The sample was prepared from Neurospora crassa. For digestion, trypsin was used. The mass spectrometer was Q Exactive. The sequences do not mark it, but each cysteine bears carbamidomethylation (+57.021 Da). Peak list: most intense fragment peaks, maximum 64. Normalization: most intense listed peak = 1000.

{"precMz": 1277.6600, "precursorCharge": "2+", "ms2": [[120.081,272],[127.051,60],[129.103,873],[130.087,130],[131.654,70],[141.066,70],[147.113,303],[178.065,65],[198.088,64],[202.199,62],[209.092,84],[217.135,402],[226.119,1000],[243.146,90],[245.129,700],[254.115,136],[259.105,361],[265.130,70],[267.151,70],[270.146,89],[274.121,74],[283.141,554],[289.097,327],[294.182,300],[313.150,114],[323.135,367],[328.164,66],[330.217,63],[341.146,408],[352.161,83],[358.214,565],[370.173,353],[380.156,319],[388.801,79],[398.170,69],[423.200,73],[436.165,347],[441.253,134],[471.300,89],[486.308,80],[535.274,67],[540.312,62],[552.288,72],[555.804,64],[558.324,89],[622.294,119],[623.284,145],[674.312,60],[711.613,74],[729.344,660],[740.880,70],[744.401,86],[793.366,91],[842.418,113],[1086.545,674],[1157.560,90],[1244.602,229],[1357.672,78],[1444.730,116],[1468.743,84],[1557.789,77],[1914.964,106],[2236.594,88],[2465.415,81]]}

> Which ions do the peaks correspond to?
{"imm F": 120.08, "y1-H2O": 129.10, "y1-NH3": 130.09, "y1": 147.11, "PF-CO internal": 217.14, "a3": 226.12, "NK internal": 243.15, "PF internal": 245.13, "b3": 254.12, "SGN internal": 259.11, "IC internal": 274.12, "CQ internal": 289.10, "y2": 294.18, "a4": 313.15, "b4-H2O": 323.14, "b4": 341.15, "PFI internal": 358.21, "a5": 370.17, "b5-H2O": 380.16, "b5": 398.17, "QFF internal": 423.20, "CQF internal": 436.17, "y3": 441.25, "PFIL internal": 471.30, "KPFI internal": 486.31, "y4-NH3": 552.29, "b11^2+": 555.80, "b7-H2O": 622.29, "b7-NH3": 623.28, "y5": 729.34, "PFICQF internal": 793.37, "y6": 842.42, "y8": 1086.55, "y9": 1157.56, "y10": 1244.60, "y11": 1357.67, "y12": 1444.73, "y13": 1557.79}

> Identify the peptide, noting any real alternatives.
1) [-17.0265]-QAASGNKPFILSLSAPFICQFFK - near certain

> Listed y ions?
y1, y2, y3, y5, y6, y8, y9, y10, y11, y12 and y13.

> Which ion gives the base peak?
The peak at m/z 226.119 is a3: the first 3 residues (QAA), charge 1+, minus CO.